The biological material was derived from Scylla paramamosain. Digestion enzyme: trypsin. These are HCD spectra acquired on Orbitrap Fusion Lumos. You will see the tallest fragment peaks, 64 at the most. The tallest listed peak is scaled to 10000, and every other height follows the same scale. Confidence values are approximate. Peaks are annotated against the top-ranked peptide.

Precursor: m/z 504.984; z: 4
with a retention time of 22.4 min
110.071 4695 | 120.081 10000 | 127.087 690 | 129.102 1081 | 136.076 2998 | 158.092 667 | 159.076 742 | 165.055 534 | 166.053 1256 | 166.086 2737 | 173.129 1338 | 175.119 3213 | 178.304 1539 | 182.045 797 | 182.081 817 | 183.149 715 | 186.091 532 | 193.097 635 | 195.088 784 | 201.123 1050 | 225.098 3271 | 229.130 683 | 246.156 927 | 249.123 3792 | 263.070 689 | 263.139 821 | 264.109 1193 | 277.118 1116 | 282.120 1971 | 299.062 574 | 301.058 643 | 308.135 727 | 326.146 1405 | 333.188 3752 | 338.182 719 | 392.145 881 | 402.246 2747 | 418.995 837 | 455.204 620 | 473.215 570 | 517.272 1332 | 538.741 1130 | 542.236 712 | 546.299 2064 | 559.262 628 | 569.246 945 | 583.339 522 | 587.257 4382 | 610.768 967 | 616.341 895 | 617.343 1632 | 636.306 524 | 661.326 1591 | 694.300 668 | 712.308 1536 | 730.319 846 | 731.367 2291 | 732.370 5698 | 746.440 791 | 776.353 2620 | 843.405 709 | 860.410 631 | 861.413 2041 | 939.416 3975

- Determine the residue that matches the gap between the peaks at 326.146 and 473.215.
  The observed gap, 147.069, agrees with the residue mass of phenylalanine (F), 147.068.

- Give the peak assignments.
  175.119 (y1 +R), 246.156 (y2 +A), 333.188 (y3 +S), 546.299 (y6 +GGV), 661.326 (y7 +D), 776.353 (y8 +D), 939.416 (y9 +Y), 538.741 (y10++ +H), 610.768 (y12++ +SG), 225.098 (b2 +SH), 326.146 (b3 +T), 473.215 (b4 +F), 587.257 (b5 +N), 158.092 (y1-NH3), 229.130 (y2-NH3), 308.135 (b3-H2O), 455.204 (b4-H2O), 569.246 (b5-H2O), 559.262 (a5), 159.076 (int SA), 173.129 (int LS-CO), 195.088 (int GH), 201.123 (int LS), 249.123 (int TF), 264.109 (int SGH-H2O), 282.120 (int SGH), 110.071 (immonium H), 120.081 (immonium F), 136.076 (immonium Y)

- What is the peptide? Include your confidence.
  SHTFNPLSGHYDDGGVSAR
Confidence in the match: 99%
Competing matches: none

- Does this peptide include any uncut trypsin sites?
  Count: 0.

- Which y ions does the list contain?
  y1, y2, y3, y6, y7, y8, y9, y10 and y12.